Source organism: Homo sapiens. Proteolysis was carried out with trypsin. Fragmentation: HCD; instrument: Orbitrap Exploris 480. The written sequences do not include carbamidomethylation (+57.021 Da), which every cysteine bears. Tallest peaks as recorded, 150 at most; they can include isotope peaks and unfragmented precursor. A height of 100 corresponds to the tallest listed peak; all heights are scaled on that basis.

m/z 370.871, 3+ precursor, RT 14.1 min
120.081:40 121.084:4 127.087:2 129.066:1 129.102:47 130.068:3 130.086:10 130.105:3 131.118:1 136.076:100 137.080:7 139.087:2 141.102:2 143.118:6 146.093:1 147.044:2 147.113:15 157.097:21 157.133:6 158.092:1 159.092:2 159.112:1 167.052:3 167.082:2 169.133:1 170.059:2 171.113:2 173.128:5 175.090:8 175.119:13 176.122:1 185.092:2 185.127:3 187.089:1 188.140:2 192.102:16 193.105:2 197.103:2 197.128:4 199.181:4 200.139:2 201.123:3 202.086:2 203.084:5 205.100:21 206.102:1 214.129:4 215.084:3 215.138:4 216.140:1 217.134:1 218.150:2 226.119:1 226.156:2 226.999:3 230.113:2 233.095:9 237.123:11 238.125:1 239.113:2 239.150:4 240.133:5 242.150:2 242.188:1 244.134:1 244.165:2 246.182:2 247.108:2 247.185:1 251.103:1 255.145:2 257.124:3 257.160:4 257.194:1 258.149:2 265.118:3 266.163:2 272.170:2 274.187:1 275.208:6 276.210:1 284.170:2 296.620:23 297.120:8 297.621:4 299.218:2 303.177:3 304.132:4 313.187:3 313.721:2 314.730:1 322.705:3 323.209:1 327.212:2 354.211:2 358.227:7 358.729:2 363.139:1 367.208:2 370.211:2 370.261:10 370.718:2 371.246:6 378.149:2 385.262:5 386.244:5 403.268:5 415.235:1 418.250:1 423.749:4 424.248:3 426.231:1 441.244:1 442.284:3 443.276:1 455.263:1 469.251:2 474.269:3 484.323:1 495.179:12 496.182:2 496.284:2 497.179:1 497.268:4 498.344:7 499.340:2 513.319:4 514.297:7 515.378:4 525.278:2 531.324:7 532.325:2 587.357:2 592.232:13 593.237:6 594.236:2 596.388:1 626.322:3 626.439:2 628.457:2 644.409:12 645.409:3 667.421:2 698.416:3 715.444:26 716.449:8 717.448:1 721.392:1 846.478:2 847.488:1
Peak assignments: 136.08 (immonium Y); 129.10 (y1-H2O); 715.44 (y6); 147.11 (y1); 644.41 (y5); 237.12 (a2); 130.09 (y1-NH3); 716.45 (y6 iso1); 137.08 (immonium Y iso1); 514.30 (y4-NH3); 531.32 (y4); 358.23 (y6++); 275.21 (y2); 386.24 (y3-NH3); 403.27 (y3); 423.75 (y7++); 304.13 (internal TMA); 645.41 (y5 iso1); 313.19 (internal ALQ); 322.71 (y5++); 424.25 (y7++ iso1); 265.12 (b2); 474.27 (y8++); 130.11 (y1-H2O iso1); 698.42 (y6-NH3); 247.11 (b2-H2O); 370.21 (internal LQQ); 532.33 (y4 iso1); 266.16 (y4++); 846.48 (y7); 378.15 (b3-H2O); 358.73 (y6++ iso1); 717.45 (y6 iso2); 238.13 (a2 iso1); 323.21 (y5++ iso1); 276.21 (y2 iso1); 441.24 (internal ALQQ); 847.49 (y7 iso1); 415.24 (y7-NH3++)
Interpretation: YTMALQQKK
How sure: high, 99%
Modified residues: none; Species: Homo sapiens